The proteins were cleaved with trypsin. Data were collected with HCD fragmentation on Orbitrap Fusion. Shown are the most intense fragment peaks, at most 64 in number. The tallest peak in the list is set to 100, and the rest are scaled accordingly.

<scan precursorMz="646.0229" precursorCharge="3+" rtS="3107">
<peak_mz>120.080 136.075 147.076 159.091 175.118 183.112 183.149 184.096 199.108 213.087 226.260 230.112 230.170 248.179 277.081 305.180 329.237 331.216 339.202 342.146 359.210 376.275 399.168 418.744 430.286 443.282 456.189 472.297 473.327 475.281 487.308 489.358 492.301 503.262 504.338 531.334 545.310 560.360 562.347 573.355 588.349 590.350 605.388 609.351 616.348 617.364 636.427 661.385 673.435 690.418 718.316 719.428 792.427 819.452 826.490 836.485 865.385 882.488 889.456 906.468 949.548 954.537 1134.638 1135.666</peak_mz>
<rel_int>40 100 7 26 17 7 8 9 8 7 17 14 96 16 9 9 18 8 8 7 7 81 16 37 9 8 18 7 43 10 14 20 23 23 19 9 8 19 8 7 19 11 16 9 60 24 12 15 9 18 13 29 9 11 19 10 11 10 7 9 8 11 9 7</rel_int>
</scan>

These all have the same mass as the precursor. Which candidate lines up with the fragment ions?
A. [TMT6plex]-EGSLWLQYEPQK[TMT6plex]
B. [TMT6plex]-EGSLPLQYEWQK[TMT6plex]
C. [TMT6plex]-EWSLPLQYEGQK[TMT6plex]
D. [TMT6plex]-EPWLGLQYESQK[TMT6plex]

[TMT6plex]-EGSLPLQYEWQK[TMT6plex] (B). Matches (b and y ions) = 6 for A, 9 for B, 3 for C and 3 for D.

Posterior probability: 99%
Fragment ions: y(1) +K[TMT6plex] at 376.275, y(2) +Q at 504.338, y(3) +W at 690.418, y(4) +E at 819.452, b(1) +[TMT6plex]-E at 359.210, b(3) +GS at 503.262, b(4) +L at 616.348, b(6) +PL at 826.490, b(7) +Q at 954.537, y(2)-NH3 at 487.308, a(1) at 331.216, a(4) at 588.349, internal PLQ at 339.202, imm Y at 136.075, imm W at 159.091, cleaved tag at 230.170